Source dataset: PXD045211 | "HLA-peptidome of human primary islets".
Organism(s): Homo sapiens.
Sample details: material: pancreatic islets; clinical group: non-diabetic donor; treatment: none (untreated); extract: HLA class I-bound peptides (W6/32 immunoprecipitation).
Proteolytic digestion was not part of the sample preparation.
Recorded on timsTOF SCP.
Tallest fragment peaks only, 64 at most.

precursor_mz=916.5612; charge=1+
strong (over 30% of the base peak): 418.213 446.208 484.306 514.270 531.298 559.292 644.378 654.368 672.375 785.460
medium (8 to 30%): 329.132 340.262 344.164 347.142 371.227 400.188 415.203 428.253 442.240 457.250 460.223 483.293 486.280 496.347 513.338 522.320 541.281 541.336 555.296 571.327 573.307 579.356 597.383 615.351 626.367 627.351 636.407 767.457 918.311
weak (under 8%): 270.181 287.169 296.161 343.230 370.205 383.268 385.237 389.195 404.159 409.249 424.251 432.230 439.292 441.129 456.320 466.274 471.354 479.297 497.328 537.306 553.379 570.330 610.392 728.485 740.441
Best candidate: GMTGVLLLL (0.85); alternatively AGM(+15.99)AVLIIL (0.15)
More than one sequence is compatible with the scan.
Calculated monoisotopic mass: 915.5463 Da | Precursor mass error: +8.3 ppm | Bond coverage: 6 of 8 | Neutral mass: 915.554 Da
Identified fragments (top candidate):
* 270.181 = int. GVL
* 329.132 = b(4)-H2O
* 340.262 = y(3)-H2O
* 347.142 = b(4)
* 371.227 = int. TGVL
* 383.268 = int. GVLL
* 418.213 = a(5)
* 446.208 = b(5)
* 471.354 = y(4)
* 531.298 = a(6)
* 541.281 = b(6)-H2O
* 559.292 = b(6)
* 644.378 = a(7)
* 654.368 = b(7)-H2O
* 672.375 = b(7)
* 728.485 = y(7)
* 767.457 = b(8)-H2O
* 785.460 = b(8)